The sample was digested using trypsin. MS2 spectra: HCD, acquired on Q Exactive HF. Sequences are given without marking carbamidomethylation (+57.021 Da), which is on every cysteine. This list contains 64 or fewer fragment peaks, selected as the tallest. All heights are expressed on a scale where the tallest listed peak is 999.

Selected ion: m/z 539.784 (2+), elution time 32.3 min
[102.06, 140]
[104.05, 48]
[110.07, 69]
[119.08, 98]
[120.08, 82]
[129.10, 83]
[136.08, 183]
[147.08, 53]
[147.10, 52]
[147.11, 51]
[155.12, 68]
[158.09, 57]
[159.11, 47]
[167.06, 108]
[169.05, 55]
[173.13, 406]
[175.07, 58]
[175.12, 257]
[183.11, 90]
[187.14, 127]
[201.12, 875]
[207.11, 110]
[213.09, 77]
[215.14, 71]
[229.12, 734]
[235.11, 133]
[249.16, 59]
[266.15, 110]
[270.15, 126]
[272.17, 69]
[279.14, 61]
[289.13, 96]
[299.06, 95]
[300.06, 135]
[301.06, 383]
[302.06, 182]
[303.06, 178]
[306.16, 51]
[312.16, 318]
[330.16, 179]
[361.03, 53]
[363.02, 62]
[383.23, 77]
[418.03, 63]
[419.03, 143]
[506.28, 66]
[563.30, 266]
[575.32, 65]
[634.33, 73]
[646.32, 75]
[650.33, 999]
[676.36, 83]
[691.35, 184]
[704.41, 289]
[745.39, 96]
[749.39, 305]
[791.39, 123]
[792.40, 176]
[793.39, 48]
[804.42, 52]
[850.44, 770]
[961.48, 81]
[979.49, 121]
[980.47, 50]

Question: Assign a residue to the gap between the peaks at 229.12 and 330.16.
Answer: Gap: 101.04 | Match: threonine (T) | Residue mass: 101.05

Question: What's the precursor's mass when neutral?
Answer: By the relation M = (m/z − 1.00728) × 2, M is 1077.553 Da.

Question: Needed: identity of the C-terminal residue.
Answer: Arginine, written R.

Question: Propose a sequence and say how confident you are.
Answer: VETVSGSIMR - secure, 99%

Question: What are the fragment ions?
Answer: imm E 102.06; imm M 104.05; y1-17 158.09; y1 175.12; a2 201.12; b2 229.12; y2-17 289.13; y2 306.16; b3-18 312.16; b3 330.16; y4 506.28; y5 563.30; y6 650.33; y7 749.39; y8 850.44; y9-18 961.48; y9 979.49

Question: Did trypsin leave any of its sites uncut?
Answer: Zero.

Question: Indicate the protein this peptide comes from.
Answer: Uncharacterized protein (CHLRE_11g467950v5, A0A2K3D829), residues 600 to 609.